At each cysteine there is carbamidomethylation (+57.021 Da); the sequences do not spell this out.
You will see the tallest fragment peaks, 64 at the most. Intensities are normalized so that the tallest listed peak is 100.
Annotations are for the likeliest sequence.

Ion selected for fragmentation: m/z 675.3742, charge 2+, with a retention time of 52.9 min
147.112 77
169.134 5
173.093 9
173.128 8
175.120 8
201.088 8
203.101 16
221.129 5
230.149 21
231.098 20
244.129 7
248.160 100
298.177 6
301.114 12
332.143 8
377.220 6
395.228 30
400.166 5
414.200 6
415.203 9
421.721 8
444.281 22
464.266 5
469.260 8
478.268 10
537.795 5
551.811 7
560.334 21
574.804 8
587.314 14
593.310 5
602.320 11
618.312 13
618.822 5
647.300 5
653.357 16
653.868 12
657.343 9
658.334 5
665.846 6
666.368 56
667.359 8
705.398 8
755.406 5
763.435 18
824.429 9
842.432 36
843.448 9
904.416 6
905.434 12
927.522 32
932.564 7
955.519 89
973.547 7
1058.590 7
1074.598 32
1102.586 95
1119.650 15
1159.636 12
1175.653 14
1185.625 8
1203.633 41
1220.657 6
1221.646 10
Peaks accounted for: y1 +K = 147.112 | y2 +T = 248.160 | y3 +F = 395.228 | y7 = 763.435 | y10 +TVR = 1119.650 | y10(2+) = 560.334 | b2 +TE = 231.098 | b3 +T = 332.143 | b5 +VR = 587.314 | b7 +PA = 755.406 | b8 +S = 842.432 | b8(2+) = 421.721 | b9 +I = 955.519 | b9(2+) = 478.268 | b10 +F = 1102.586 | b11 +T = 1203.633 | b11(2+) = 602.320 | y2-H2O = 230.149 | y3-H2O = 377.220 | y10-NH3(2+) = 551.811 | b8-H2O = 824.429 | b9-H2O(2+) = 469.260 | b11-H2O = 1185.625 | b11-H2O(2+) = 593.310 | a2 = 203.101 | a9 = 927.522 | a10 = 1074.598 | precursor-H2O(2+) = 666.368
Candidate: TETVRPASIFTK, 99%
Formula: C60H100N16O19
Theoretical neutral mass: 1348.7351 Da
Precursor mass error: -0.9 ppm
Explained intensity: 72%
Backbone bonds with an ion: 8 of 11
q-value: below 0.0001
Protein match: Carnitine O-palmitoyltransferase 2, mitochondrial (Cpt2, G3GTN3)
Observed mass: 1348.734 Da
Order not shown by the fragments: T1-E2, V4-R5, P6-A7

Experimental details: The biological material was derived from Cricetulus griseus. Conditions of this sample: strain: CHO-K1 (monoclonal antibody producing); material: cells; medium: SFM-II; treatment: 37 °C (no shift). Peptides were generated by digestion with trypsin. MS instrument: Orbitrap Eclipse | fragmentation: HCD.